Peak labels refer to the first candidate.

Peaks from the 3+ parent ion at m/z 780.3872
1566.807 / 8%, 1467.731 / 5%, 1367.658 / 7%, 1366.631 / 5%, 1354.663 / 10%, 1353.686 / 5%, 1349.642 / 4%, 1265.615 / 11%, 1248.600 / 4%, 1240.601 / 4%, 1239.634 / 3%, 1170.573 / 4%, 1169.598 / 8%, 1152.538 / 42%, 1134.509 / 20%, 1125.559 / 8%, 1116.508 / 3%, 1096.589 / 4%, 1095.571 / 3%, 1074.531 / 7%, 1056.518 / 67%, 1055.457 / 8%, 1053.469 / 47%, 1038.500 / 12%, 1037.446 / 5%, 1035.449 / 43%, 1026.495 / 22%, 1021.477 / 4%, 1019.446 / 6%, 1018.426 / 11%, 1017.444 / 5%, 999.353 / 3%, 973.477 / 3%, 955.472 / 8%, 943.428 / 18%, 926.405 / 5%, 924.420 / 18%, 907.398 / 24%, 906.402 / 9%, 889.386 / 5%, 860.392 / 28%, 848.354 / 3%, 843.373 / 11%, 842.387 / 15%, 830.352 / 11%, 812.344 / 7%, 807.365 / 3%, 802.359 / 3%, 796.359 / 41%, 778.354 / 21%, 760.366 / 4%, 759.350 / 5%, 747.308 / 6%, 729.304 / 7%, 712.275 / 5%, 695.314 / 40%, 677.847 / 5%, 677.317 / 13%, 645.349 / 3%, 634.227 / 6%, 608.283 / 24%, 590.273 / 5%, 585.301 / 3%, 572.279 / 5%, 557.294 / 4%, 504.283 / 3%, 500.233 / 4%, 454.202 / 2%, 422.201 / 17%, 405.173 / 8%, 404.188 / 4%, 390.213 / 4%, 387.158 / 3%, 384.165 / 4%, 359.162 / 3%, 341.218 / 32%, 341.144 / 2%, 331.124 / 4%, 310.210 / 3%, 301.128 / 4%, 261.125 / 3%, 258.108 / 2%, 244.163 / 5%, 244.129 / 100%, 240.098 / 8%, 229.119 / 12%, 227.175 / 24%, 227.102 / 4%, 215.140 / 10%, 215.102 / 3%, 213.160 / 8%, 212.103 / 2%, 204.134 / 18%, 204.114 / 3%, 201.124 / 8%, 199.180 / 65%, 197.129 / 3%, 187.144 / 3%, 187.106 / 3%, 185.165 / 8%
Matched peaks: [(185.165, "internal LV-28"), (187.106, "y2-17"), (187.144, "internal TL-28"), (197.129, "internal TL-18"), (199.180, "a2"), (201.124, "internal VE-28"), (204.134, "y2"), (213.160, "internal LV"), (215.140, "internal TL"), (227.175, "b2"), (229.119, "internal VE"), (240.098, "internal EQ-18"), (258.108, "internal EQ"), (331.124, "internal NDT"), (341.218, "b3"), (405.173, "y3-17"), (422.201, "y3"), (454.202, "y7-17(2+)"), (557.294, "b5"), (590.273, "y4-18"), (608.283, "y4"), (695.314, "y5"), (759.350, "b7"), (778.354, "y6-18"), (796.359, "y6"), (842.387, "b8-18"), (843.373, "b8-17"), (860.392, "b8"), (906.402, "y7-18"), (907.398, "y7-17"), (924.420, "y7"), (955.472, "b9-18"), (973.477, "b9"), (1035.449, "y8-18"), (1053.469, "y8"), (1056.518, "b10-18"), (1074.531, "b10"), (1134.509, "y9-18"), (1152.538, "y9"), (1169.598, "b11-18"), (1248.600, "y10-17"), (1265.615, "y10"), (1349.642, "y11-17")]
Best hit: LINDTSDTLTLVEQTSWW(diox)GK, high
Modified residues: dioxidation on W18
Calculated monoisotopic mass: 2338.1329 Da
Matched intensity: 64%
Bond coverage: 15 of 19
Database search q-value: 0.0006
Source protein: Fruit body lectin homologue (tap1, Q50IV4)
Order taken from the database: D4-T5, S6-D7, G19-K20

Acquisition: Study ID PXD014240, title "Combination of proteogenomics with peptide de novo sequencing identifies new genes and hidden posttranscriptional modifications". The sample was prepared from Sordaria macrospora. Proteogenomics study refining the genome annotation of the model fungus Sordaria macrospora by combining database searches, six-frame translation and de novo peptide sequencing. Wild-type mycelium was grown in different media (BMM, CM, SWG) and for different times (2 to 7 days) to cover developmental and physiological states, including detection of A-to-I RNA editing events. Digest: trypsin.